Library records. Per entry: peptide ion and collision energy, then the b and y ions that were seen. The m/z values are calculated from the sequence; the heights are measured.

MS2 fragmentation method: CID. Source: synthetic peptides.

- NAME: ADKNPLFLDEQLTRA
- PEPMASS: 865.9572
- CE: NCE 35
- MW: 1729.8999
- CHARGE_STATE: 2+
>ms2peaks
- (246.156, 5) = y2
- (315.166, 22) = b3
- (347.204, 28) = y3
- (416.712, 1) = y7^2
- (429.209, 216) = b4
- (450.253, 1) = b8^2
- (460.288, 38) = y4
- (473.254, 2) = y8^2
- (526.262, 8) = b5
- (572.288, 3) = b10^2
- (588.346, 70) = y5
- (603.330, 4) = y10^2
- (636.317, 1) = b11^2
- (639.346, 45) = b6
- (651.856, 38) = y11^2
- (692.859, 2) = b12^2
- (708.878, 16) = y12^2
- (717.389, 272) = y6
- (743.383, 13) = b13^2
- (772.925, 431) = y13^2
- (786.414, 106) = b7
- (821.433, 212) = b14^2
- (830.439, 67) = y14^2
- (832.416, 260) = y7
- (899.499, 84) = b8
- (945.500, 353) = y8
- (1014.525, 140) = b9
- (1092.568, 323) = y9
- (1143.568, 28) = b10
- (1205.652, 66) = y10
- (1271.627, 22) = b11
- (1302.705, 999) = y11
- (1384.711, 24) = b12
- (1416.748, 191) = y12
- (1485.758, 17) = b13
- (1544.843, 1) = y13

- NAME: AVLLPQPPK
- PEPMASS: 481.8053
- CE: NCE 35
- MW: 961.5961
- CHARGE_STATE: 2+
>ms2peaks
- (147.113, 3) = y1
- (171.113, 114) = b2
- (235.142, 1) = y4^2
- (244.166, 6) = y2
- (284.197, 356) = b3
- (340.211, 8) = y6^2
- (341.218, 223) = y3
- (397.281, 737) = b4
- (446.287, 11) = y8^2
- (469.277, 16) = y4
- (494.334, 8) = b5
- (566.330, 999) = y5
- (622.392, 165) = b6
- (679.414, 218) = y6
- (719.445, 6) = b7
- (792.498, 437) = y7
- (816.498, 8) = b8
- (891.566, 1) = y8

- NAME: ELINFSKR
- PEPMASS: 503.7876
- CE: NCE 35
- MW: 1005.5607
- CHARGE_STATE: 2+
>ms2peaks
- (175.119, 115) = y1
- (243.134, 316) = b2
- (269.161, 9) = y4^2
- (303.214, 74) = y2
- (326.182, 187) = y5^2
- (356.218, 56) = b3
- (382.724, 819) = y6^2
- (390.246, 361) = y3
- (439.266, 470) = y7^2
- (470.261, 32) = b4
- (537.314, 374) = y4
- (617.329, 52) = b5
- (651.357, 999) = y5
- (704.361, 22) = b6
- (764.441, 592) = y6
- (832.456, 30) = b7
- (877.525, 11) = y7

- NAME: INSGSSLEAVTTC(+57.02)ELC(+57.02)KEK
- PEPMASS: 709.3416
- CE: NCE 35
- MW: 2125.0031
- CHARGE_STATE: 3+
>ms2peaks
- (228.134, 60) = b2
- (315.166, 21) = b3
- (339.186, 7) = y5^2
- (372.188, 7) = b4
- (404.250, 19) = y3
- (459.220, 13) = b5
- (534.247, 2) = y8^2
- (564.281, 8) = y4
- (584.770, 12) = y9^2
- (634.305, 46) = y10^2
- (659.336, 20) = b7
- (669.823, 44) = y11^2
- (677.365, 120) = y5
- (734.345, 40) = y12^2
- (788.378, 55) = b8
- (790.887, 78) = y13^2
- (806.408, 6) = y6
- (834.403, 171) = y14^2
- (859.416, 42) = b9
- (877.919, 87) = y15^2
- (906.429, 270) = y16^2
- (949.945, 999) = y17^2
- (958.484, 20) = b10
- (966.438, 10) = y7
- (990.456, 39) = b18^2
- (1006.967, 207) = y18^2
- (1059.532, 38) = b11
- (1067.486, 7) = y8
- (1160.579, 16) = b12
- (1168.534, 6) = y9
- (1267.602, 3) = y10
- (1320.610, 3) = b13

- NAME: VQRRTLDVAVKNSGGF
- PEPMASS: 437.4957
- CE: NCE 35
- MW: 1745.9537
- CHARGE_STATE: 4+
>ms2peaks
- (166.086, 328) = y1
- (180.784, 4) = b4^3
- (223.108, 150) = y2
- (228.134, 10) = b2
- (252.161, 4) = b6^3
- (280.129, 18) = y3
- (305.153, 91) = y6^2
- (321.196, 10) = b5^2
- (323.526, 23) = b8^3
- (347.205, 210) = b9^3
- (354.687, 157) = y7^2
- (367.161, 42) = y4
- (377.738, 72) = b6^2
- (380.228, 147) = b10^3
- (384.235, 13) = b3
- (390.206, 94) = y8^2
- (439.740, 1) = y9^2
- (455.249, 15) = y13^3
- (460.941, 9) = b12^3
- (481.204, 68) = y5
- (484.785, 650) = b8^2
- (489.951, 91) = b13^3
- (497.254, 118) = y10^2
- (507.283, 42) = y14^3
- (508.958, 609) = b14^3
- (520.304, 999) = b9^2
- (540.336, 46) = b4
- (553.796, 17) = y11^2
- (569.838, 597) = b10^2
- (609.299, 290) = y6
- (633.886, 25) = b11^2
- (641.384, 4) = b5
- (682.370, 1) = y13^2
- (690.907, 58) = b12^2
- (708.367, 192) = y7
- (734.423, 29) = b13^2
- (754.468, 3) = b6
- (760.421, 4) = y14^2
- (779.405, 7) = y8
- (791.445, 1) = b15^2
- (824.450, 1) = y15^2
- (1106.584, 1) = y11

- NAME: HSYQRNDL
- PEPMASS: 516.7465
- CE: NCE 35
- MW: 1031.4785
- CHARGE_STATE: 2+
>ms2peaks
- (225.098, 351) = b2
- (247.129, 13) = y2
- (259.140, 1) = y4^2
- (336.664, 28) = b5^2
- (361.172, 10) = y3
- (388.162, 55) = b3
- (393.686, 70) = b6^2
- (404.701, 12) = y6^2
- (448.217, 14) = y7^2
- (451.199, 999) = b7^2
- (516.220, 6) = b4
- (645.331, 156) = y5
- (672.321, 28) = b5
- (786.364, 7) = b6
- (808.395, 679) = y6
- (895.427, 561) = y7
- (901.391, 7) = b7

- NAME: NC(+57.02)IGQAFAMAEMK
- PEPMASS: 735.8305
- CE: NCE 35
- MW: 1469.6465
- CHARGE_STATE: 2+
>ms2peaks
- (275.081, 124) = b2
- (278.153, 39) = y2
- (388.165, 191) = b3
- (407.196, 31) = y3
- (414.193, 5) = y7^2
- (445.186, 28) = b4
- (478.233, 98) = y4
- (513.741, 6) = y9^2
- (542.252, 3) = y10^2
- (573.245, 29) = b5
- (598.794, 11) = y11^2
- (609.273, 94) = y5
- (644.282, 25) = b6
- (678.809, 138) = y12^2
- (680.311, 159) = y6
- (791.350, 27) = b7
- (827.379, 255) = y7
- (862.388, 22) = b8
- (898.416, 301) = y8
- (993.428, 38) = b9
- (1026.475, 147) = y9
- (1064.465, 30) = b10
- (1083.496, 999) = y10
- (1193.508, 54) = b11
- (1196.580, 173) = y11
- (1324.548, 25) = b12
- (1356.611, 1) = y12

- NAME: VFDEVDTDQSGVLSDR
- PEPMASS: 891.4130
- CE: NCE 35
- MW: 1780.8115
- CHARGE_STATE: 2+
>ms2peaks
- (290.146, 37) = y2
- (362.171, 71) = b3
- (377.178, 300) = y3
- (431.225, 3) = y8^2
- (490.262, 647) = y4
- (491.214, 257) = b4
- (539.262, 1) = y10^2
- (589.330, 89) = y5
- (590.282, 215) = b5
- (646.310, 352) = y12^2
- (646.352, 352) = y6
- (705.309, 167) = b6
- (710.831, 17) = y13^2
- (733.384, 422) = y7
- (768.345, 55) = y14^2
- (806.357, 125) = b7
- (841.879, 35) = y15^2
- (861.442, 237) = y8
- (921.384, 156) = b8
- (976.469, 364) = y9
- (1049.442, 193) = b9
- (1077.517, 398) = y10
- (1136.474, 133) = b10
- (1192.544, 999) = y11
- (1193.496, 376) = b11
- (1291.612, 239) = y12
- (1292.564, 488) = b12
- (1405.648, 292) = b13
- (1420.655, 60) = y13
- (1492.680, 51) = b14
- (1535.682, 77) = y14
- (1607.707, 44) = b15

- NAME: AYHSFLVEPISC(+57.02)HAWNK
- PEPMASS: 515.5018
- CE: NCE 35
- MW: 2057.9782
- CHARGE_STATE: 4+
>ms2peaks
- (147.113, 3) = y1
- (219.115, 4) = y5^3
- (224.121, 2) = y3^2
- (230.103, 4) = b4^2
- (235.108, 10) = b2
- (261.156, 9) = y2
- (272.459, 10) = y6^3
- (303.637, 8) = b5^2
- (328.169, 10) = y5^2
- (339.164, 6) = y8^3
- (360.179, 71) = b6^2
- (371.515, 352) = y9^3
- (372.167, 26) = b3
- (409.713, 127) = b7^2
- (414.529, 72) = y10^3
- (447.235, 41) = y3
- (447.552, 41) = y11^3
- (451.701, 98) = y7^2
- (459.199, 23) = b4
- (474.235, 200) = b8^2
- (485.247, 33) = y12^3
- (508.243, 26) = y8^2
- (518.272, 1) = y4
- (534.270, 6) = y13^3
- (538.257, 3) = b14^3
- (556.769, 999) = y9^2
- (563.280, 3) = y14^3
- (579.303, 11) = b10^2
- (600.284, 12) = b15^3
- (606.267, 19) = b5
- (608.966, 6) = y15^3
- (621.290, 230) = y10^2
- (638.298, 3) = b16^3
- (655.331, 17) = y5
- (663.321, 15) = y16^3
- (670.824, 108) = y11^2
- (702.834, 53) = b12^2
- (719.351, 111) = b6
- (771.364, 4) = b13^2
- (806.882, 2) = b14^2
- (815.362, 6) = y6
- (818.420, 76) = b7
- (844.417, 2) = y14^2
- (902.394, 8) = y7
- (912.946, 1) = y15^2
- (947.462, 51) = b8
- (994.478, 1) = y16^2
- (1044.515, 1) = b9

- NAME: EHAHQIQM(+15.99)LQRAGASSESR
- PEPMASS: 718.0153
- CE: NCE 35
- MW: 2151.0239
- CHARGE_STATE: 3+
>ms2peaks
- (238.106, 28) = b4^2
- (262.151, 325) = y2
- (267.109, 154) = b2
- (283.132, 30) = y5^2
- (302.135, 25) = b5^2
- (338.146, 235) = b3
- (347.162, 41) = y7^2
- (391.194, 46) = y3
- (460.731, 145) = y9^2
- (475.205, 147) = b4
- (478.226, 29) = y4
- (496.224, 73) = b8^2
- (524.760, 84) = y10^2
- (565.258, 133) = y5
- (581.302, 307) = y11^2
- (603.263, 257) = b5
- (616.796, 118) = b10^2
- (636.295, 330) = y6
- (654.820, 830) = y12^2
- (693.316, 534) = y7
- (718.849, 30) = y13^2
- (730.365, 25) = b12^2
- (758.875, 81) = b13^2
- (764.353, 83) = y8
- (837.910, 52) = b15^2
- (844.406, 78) = b7
- (881.426, 185) = b16^2
- (907.950, 434) = y16^2
- (920.454, 31) = y9
- (943.469, 999) = y17^2
- (945.947, 422) = b17^2
- (1048.513, 9) = y10
- (1104.526, 49) = b9
- (1161.597, 33) = y11
- (1232.584, 38) = b10
- (1308.632, 9) = y12
- (1674.813, 10) = b15